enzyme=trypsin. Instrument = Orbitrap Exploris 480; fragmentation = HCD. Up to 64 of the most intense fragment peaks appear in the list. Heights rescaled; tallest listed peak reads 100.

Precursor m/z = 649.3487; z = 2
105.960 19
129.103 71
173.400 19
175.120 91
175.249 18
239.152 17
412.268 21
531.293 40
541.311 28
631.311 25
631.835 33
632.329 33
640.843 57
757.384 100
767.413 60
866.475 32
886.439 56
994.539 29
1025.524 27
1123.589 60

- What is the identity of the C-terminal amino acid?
  It is arginine (R).

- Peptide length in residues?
  A total of 11 residues.

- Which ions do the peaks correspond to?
  y1 at 175.120, y4 at 531.293, y6 at 757.384, y7 at 886.439, b4 at 412.268, b5 at 541.311, b7 at 767.413, b8 at 866.475, b9 at 994.539, b10 at 1123.589, y8-NH3 at 1025.524, a2 at 129.103, precursor-NH3 2+ at 640.843

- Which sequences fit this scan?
  GVVREPEVQER
Match confidence: confident, 99%

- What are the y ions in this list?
  y1, y4, y6 and y7.

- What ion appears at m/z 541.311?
  The m/z 541.311 peak is b5, meaning the first 5 residues (GVVRE), charge 1+.

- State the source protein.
  16S/23S rRNA (Cytidine-2'-O)-methyltransferase TlyA (DEACI_2521, A0A8S0WZQ7), residues 196 to 206.